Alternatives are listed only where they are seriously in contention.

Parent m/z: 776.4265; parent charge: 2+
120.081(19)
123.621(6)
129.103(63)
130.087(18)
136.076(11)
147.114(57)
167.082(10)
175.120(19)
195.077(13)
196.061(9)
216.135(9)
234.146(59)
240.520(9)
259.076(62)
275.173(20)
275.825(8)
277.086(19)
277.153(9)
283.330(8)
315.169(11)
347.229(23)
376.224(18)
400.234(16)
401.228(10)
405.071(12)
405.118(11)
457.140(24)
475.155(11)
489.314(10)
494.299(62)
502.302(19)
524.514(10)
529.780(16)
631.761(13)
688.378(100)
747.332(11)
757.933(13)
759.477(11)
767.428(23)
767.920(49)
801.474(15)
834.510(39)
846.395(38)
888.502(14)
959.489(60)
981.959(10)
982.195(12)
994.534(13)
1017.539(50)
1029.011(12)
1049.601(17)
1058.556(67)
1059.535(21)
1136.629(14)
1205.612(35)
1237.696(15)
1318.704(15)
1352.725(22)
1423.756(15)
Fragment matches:
mz,ion
1058.556,b11
129.103,y1-H2O
494.299,y4
959.489,b10
234.146,y2
147.114,y1
767.920,prec-NH3(2+)
834.510,y8
846.395,b9
1205.612,b12
347.229,y3
767.428,prec-H2O(2+)
1352.725,y13
120.081,imm(F)
130.087,y1-NH3
1049.601,y10
529.780,b11(2+)
1423.756,y14
1237.696,y12
1318.704,b13
1136.629,y11
315.169,b3
759.477,y7-H2O
216.135,y2-H2O
Possible identities: {"KADTSSQGALVFLSK": "99%"}
Elemental formula: C68H114N18O23
Theoretical neutral mass: 1550.8304 Da
Precursor mass error: +5.2 ppm
Matched intensity: 55%

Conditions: Origin (species): Homo sapiens. Fragmentation was carried out by HCD.